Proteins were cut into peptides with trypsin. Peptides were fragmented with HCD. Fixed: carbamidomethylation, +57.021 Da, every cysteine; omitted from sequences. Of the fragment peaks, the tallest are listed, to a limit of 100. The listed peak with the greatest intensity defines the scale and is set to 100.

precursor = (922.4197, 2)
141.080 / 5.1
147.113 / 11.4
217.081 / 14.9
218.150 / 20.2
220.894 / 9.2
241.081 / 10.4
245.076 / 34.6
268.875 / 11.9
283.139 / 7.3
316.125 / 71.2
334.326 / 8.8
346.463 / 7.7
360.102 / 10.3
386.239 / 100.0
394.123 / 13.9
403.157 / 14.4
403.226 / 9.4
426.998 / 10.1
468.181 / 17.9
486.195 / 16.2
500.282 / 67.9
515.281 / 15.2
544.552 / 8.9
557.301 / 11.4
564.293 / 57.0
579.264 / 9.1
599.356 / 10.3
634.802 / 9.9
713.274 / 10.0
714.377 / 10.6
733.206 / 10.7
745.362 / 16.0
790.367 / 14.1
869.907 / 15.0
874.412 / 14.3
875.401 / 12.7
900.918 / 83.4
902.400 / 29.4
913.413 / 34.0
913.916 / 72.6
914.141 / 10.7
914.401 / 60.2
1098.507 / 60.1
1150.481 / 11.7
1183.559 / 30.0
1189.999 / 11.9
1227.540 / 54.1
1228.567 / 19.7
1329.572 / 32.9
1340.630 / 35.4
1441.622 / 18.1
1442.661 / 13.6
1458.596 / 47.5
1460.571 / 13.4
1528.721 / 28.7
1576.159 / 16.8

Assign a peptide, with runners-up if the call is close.
[Carbamyl]-SNASTLESHETEEPAAK
Confidence in the match: 0.99

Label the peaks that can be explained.
y1 at 147.113, y2 at 218.150, y4 at 386.239, y5 at 515.281, y7 at 745.362, y8 at 874.412, y10 at 1098.507, y11 at 1227.540, y12 at 1340.630, y14 at 1528.721, b3 at 316.125, b4 at 403.157, b13 at 1458.596, b5-H2O at 486.195, precursor-H2O²⁺ at 913.413, precursor-NH3²⁺ at 913.916, int(ES) at 217.081

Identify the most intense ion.
mz=386.239; ion=y4; description=the last 4 residues (PAAK), charge 1+

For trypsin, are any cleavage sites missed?
No.

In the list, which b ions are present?
b3, b4 and b13.

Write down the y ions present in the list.
y1, y2, y4, y5, y7, y8, y10, y11, y12 and y14.